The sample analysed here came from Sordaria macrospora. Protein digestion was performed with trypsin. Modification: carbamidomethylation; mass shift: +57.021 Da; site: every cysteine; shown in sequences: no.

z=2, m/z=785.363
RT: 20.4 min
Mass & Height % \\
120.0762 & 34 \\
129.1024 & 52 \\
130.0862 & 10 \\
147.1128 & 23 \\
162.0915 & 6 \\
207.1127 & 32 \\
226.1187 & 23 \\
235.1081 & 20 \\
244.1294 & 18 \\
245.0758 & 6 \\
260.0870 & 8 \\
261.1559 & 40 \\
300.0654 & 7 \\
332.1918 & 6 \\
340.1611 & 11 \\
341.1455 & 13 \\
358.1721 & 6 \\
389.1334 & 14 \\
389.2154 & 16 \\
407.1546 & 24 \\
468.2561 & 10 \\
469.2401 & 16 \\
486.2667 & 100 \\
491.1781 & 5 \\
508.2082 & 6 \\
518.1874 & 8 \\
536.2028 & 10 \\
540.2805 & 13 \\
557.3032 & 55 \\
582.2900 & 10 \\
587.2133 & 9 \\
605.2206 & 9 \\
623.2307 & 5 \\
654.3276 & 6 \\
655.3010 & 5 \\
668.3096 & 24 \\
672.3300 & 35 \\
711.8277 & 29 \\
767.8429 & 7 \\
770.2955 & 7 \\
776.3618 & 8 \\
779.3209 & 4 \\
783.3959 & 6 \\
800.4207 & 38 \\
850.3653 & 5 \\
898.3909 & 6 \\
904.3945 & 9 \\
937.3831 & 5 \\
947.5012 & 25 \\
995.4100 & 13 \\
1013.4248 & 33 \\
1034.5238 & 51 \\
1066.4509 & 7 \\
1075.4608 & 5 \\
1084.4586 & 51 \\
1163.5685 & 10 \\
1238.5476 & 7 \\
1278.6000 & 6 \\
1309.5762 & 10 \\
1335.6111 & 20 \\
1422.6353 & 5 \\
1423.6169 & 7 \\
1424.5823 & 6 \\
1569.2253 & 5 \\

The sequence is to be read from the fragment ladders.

The precursor is at m/z 785.363, its charge is 2+, and its neutral mass is 1568.711 Da.

y ions in order from the C-terminus, measured from water plus a proton (19.018):
y1 147.1128: +128.0950 = K
y2 261.1559: +114.0431 = N
y3 332.1918: +71.0359 = A
y4 389.2154: +57.0236 = G
y5 486.2667: +97.0513 = P
y6 557.3032: +71.0365 = A
y7 672.3300: +115.0268 = D
y8 800.4207: +128.0907 = K
y9 947.5012: +147.0805 = F
y10 1034.5238: +87.0226 = S
y11 1163.5685: +129.0447 = E
y12 1278.6000: +115.0315 = D
y13 1335.6111: +57.0111 = G
y14 1422.6353: +87.0242 = S
Delta mass, final y ion to intact peptide (MH+): 147.08 = F

From a start of one proton (1.007), the b ions read from the N-terminal end:
b2 235.1081: +234.1008 = a gap, perhaps A + Y, or F + S, or H + P
b4 407.1546: +172.0465 = a gap, perhaps D + G
b5 536.2028: +129.0482 = E
b6 623.2307: +87.0279 = S
b7 770.2955: +147.0648 = F
b8 898.3909: +128.0954 = K
b9 1013.4248: +115.0339 = D
b10 1084.4586: +71.0338 = A
b12 1238.5476: +154.0890 = a gap, perhaps G + P
b13 1309.5762: +71.0286 = A
b14 1423.6169: +114.0407 = N
Interval from the last b ion to the full peptide (MH+ less H2O): 128.09 = K

Match: FSGDESFKDAPGANK, calculated mass 1568.711 Da.

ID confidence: 99%
Marked peaks: 486.2667 is y5, 557.3032 is y6, 129.1024 is y1-18, 1034.5238 is y10, 1084.4586 is b10, 261.1559 is y2, 800.4207 is y8, 672.3300 is y7, 1013.4248 is b9, 207.1127 is a2, 711.8277 is y14(2+), 947.5012 is y9, 668.3096 is y13(2+), 407.1546 is b4, 226.1187 is internal-APG, 147.1128 is y1, 1335.6111 is y13, 235.1081 is b2, 244.1294 is y2-17, 469.2401 is y5-17, 389.2154 is y4, 389.1334 is internal-SGDE, 341.1455 is internal-DAPG, 540.2805 is y6-17, 995.4100 is b9-18, 340.1611 is internal-PGAN, 1309.5762 is b13, 130.0862 is y1-17, 1163.5685 is y11, 582.2900 is y11(2+), 536.2028 is b5, 605.2206 is b6-18, 518.1874 is b5-18, 260.0870 is internal-SGD, 776.3618 is prec-18(2+), 1066.4509 is b10-18, 1423.6169 is b14, 1238.5476 is b12, 770.2955 is b7, 332.1918 is y3, 245.0758 is internal-DE, 783.3959 is y8-17, 898.3909 is b8, 1278.6000 is y12, 654.3276 is y7-18, 623.2307 is b6, 1422.6353 is y14, 655.3010 is b13(2+)